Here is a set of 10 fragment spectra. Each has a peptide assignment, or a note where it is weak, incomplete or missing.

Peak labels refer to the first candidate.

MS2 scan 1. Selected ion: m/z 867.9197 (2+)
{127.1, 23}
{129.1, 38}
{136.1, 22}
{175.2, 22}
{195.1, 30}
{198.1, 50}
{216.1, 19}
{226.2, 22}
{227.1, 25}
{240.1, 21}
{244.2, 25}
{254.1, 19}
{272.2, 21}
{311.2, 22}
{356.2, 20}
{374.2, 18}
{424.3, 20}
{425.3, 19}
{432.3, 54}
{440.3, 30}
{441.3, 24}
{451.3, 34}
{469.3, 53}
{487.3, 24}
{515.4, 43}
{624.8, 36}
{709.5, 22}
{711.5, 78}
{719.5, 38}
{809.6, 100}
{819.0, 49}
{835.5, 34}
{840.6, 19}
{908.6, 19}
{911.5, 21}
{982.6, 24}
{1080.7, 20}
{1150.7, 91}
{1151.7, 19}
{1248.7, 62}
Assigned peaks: none
Possible identities: not identified

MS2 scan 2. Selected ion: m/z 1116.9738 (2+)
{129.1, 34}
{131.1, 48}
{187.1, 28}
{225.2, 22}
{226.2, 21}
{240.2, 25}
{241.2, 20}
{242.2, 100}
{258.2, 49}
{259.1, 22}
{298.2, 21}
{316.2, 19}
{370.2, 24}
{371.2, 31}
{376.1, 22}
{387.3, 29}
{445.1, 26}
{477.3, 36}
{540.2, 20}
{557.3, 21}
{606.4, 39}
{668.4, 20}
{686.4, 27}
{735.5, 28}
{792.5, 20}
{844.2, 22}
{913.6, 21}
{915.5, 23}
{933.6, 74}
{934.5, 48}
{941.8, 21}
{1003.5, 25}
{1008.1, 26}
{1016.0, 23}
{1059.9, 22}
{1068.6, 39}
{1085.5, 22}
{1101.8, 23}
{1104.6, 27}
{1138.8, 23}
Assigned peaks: 376.1 = y3 +TQK; 477.3 = y4 +T; 606.4 = y5 +E; 735.5 = y6 +E; 933.6 = y8 +PT; 242.2 = b2 +LQ; 371.2 = b3 +E; 557.3 = b5 +EG; 686.4 = b6 +E; 129.1 = y1-18; 258.2 = y2-17; 915.5 = y8-18; 225.2 = b2-17; 540.2 = b5-17; 668.4 = b6-18; 913.6 = b9-18; 934.5 = y8 13C
Possible identities:
#1 LQEEGEASSTTS[Phospho]PTEETTQK [0.65]
#2 LQEEGEASS[Phospho]TTSPTEETTQK [0.10]
#3 LQEEGEASST[Phospho]TSPTEETTQK [0.10]
#4 LQEEGEASSTT[Phospho]SPTEETTQK [0.05]
Taxon: Homo sapiens

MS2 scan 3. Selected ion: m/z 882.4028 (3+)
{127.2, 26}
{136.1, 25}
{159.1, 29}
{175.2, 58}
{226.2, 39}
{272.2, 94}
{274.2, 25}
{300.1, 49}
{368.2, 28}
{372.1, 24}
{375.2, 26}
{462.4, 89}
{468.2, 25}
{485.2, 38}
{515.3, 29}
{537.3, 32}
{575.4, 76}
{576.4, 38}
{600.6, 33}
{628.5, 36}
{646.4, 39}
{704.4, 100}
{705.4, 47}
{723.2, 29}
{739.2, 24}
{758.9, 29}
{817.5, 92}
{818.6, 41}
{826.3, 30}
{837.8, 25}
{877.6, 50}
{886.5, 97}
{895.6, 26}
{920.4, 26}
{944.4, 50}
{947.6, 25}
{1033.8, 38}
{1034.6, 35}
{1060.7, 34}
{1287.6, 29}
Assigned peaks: none
Possible identities: no reliable match

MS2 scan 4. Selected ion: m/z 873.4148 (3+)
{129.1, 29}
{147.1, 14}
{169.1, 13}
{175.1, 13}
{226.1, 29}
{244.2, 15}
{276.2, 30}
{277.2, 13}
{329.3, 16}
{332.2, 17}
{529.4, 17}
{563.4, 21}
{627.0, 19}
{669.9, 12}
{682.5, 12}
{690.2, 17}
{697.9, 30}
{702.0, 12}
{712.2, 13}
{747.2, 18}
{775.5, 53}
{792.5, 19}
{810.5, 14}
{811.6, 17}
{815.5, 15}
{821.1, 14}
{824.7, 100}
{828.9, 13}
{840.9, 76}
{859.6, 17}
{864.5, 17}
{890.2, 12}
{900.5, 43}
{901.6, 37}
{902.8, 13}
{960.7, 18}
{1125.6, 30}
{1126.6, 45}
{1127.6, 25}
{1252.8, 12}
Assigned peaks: none
Possible identities: unknown

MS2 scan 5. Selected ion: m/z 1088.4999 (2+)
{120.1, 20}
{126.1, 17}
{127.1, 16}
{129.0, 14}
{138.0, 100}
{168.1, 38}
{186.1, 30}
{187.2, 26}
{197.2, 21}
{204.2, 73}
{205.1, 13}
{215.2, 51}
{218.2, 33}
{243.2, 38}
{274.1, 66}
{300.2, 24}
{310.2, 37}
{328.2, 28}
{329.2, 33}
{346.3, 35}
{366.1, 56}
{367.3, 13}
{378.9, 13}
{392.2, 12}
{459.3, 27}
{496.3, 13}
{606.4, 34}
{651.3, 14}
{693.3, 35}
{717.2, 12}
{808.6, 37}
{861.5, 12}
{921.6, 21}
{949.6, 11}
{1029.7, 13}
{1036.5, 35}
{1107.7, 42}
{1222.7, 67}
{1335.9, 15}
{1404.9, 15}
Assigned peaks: 218.2 = y2 +AK; 346.3 = y3 +Q; 459.3 = y4 +I; 606.4 = y5 +F; 693.3 = y6 +S; 808.6 = y7 +D; 921.6 = y8 +I; 1036.5 = y9 +D; 1107.7 = y10 +A; 1222.7 = y11 +D; 1335.9 = y12 +I; 215.2 = b2 +LT; 328.2 = b3 +L; 1404.9 = y13-98; 197.2 = b2-18; 310.2 = b3-18; 496.3 = b5-18; 300.2 = a3; 120.1 = F immonium
Possible identities:
#1 LTLEGC[Carbamidomethyl]S[Phospho]IDADIDSFIQAK [0.95]
Taxon: Homo sapiens

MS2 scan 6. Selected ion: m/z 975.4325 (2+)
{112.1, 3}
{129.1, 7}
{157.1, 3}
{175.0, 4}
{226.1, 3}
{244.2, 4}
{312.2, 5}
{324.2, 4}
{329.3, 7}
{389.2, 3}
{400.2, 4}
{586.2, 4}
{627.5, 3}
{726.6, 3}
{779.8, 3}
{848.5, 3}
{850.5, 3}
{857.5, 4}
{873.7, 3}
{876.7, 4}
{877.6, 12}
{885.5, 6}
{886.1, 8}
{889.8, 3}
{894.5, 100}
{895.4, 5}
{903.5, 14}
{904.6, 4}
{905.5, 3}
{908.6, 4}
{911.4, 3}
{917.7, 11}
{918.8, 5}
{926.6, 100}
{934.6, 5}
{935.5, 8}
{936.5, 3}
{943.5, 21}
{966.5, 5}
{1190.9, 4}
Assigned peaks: 175.0 = y1 +R; 329.3 = y3 +PG; 400.2 = y4 +A; 627.5 = y7 +GGL; 726.6 = y8 +V; 857.5 = y9 +M; 324.2 = b2 +RS[Phospho]; 586.2 = b4 +YV; 157.1 = y1-18; 312.2 = y3-17; 226.1 = b2-98; 389.2 = b3-98; 848.5 = b8-98; 129.1 = a1; 926.6 = parent-98^2; 966.5 = parent-18^2
Possible identities:
#1 RS[Phospho]YVSSGEM[Oxidation]MVGGLAPGR [0.65]
#2 RS[Phospho]YVSSGEMM[Oxidation]VGGLAPGR [0.30]
Taxon: Homo sapiens

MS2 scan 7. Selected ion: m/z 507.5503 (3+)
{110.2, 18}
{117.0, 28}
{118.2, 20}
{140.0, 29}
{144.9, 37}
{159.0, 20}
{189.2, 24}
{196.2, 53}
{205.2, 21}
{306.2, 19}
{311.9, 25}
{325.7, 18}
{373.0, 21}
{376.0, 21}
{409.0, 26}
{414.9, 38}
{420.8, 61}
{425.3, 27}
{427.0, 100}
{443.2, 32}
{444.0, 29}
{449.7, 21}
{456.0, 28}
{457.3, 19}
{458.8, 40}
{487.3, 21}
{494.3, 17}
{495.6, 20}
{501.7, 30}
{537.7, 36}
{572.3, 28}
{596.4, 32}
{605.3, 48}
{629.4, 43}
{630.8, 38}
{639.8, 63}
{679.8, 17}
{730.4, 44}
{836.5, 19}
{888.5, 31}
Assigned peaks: 205.2 = y2 +SV; 306.2 = y3 +T; 443.2 = y4 +H; 629.4 = y6 +SV; 730.4 = y7 +T; 888.5 = y9 +SA; 605.3 = y12^2 +PSH; 144.9 = b2 +GS; 409.0 = b4 +S[Phospho]P; 425.3 = y4-18; 639.8 = y13-98^2; 679.8 = y13-18^2; 117.0 = a2; 311.9 = b7-98^2 or b3; 501.7 = parent-18^3; 110.2 = H immonium
Possible identities:
#1 GSS[Phospho]PSHSATSVHTSV [0.90]
#2 GSSPS[Phospho]HSATSVHTSV [0.05]
Taxon: Homo sapiens

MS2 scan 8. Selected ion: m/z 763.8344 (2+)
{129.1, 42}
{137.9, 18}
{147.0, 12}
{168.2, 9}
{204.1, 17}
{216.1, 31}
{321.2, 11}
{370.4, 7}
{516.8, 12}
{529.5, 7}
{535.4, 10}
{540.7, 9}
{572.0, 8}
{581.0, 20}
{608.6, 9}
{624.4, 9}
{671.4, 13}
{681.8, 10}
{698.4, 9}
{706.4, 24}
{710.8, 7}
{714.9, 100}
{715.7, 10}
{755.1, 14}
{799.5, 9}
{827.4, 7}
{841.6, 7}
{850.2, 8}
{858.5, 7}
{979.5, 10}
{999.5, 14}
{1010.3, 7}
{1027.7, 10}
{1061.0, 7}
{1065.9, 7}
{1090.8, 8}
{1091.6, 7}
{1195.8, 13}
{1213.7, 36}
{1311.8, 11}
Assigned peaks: 147.0 = y1 +K; 321.2 = y3 +SS; 535.4 = y5 +TL; 698.4 = y6 +Y; 799.5 = y7 +T; 216.1 = b2 +SK; 129.1 = y1-18; 1213.7 = y11-98; 671.4 = y12-98^2; 714.9 = parent-98^2; 755.1 = parent-18^2
Possible identities:
#1 SKS[Phospho]ESETYTLSSK [0.55]
#2 SKSES[Phospho]ETYTLSSK [0.35]
Taxon: Homo sapiens

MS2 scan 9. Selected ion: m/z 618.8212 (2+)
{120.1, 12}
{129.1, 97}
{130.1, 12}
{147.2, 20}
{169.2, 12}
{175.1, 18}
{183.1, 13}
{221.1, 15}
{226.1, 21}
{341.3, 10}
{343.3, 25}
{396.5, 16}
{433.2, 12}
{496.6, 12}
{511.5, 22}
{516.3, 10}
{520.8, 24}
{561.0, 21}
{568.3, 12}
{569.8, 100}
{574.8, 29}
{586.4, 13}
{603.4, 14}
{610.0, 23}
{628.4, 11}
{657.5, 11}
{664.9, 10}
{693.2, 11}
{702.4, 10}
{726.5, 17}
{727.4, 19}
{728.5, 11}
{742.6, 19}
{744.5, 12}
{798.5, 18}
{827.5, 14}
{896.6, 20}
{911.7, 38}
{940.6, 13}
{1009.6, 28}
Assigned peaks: 175.1 = y1 +R; 343.3 = y3 +PA; 726.5 = y6 +TDS[Phospho]; 896.6 = y8 +AV; 1009.6 = y9 +L; 341.3 = b3 +KVL; 511.5 = b5 +AV; 628.4 = y6-98; 798.5 = y8-98; 911.7 = y9-98; 727.4 = b7 or y7-98; 569.8 = parent-98^2; 610.0 = parent-18^2
Possible identities:
#1 KVLAVTDS[Phospho]PAR [0.90]
#2 KVLAVT[Phospho]DSPAR [0.10]
Taxon: Homo sapiens

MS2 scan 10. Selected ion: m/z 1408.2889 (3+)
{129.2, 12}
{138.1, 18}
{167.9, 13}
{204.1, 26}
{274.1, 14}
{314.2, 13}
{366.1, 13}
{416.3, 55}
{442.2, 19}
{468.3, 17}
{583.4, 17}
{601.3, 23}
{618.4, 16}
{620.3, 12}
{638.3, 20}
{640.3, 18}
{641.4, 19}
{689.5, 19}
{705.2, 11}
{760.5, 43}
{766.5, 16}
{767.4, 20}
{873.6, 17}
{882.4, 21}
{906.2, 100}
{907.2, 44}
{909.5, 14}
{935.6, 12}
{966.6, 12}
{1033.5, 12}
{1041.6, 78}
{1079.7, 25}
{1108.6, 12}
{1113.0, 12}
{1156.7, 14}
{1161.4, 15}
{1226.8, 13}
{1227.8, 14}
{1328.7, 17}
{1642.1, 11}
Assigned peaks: none
Possible identities: unknown

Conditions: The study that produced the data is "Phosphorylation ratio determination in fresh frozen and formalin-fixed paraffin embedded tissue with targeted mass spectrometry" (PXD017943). The analysed material came from Homo sapiens. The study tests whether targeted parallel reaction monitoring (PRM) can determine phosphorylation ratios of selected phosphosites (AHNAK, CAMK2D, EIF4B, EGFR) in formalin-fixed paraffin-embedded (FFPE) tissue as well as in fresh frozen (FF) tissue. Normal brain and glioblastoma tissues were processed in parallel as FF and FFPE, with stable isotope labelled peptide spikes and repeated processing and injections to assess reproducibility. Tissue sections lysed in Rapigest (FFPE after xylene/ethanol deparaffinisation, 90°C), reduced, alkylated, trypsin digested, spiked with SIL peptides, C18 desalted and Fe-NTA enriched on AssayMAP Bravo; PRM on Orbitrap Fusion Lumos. Spectra from Orbitrap Fusion Lumos. Fragment masses are of low resolution, good to about 0.5 m/z.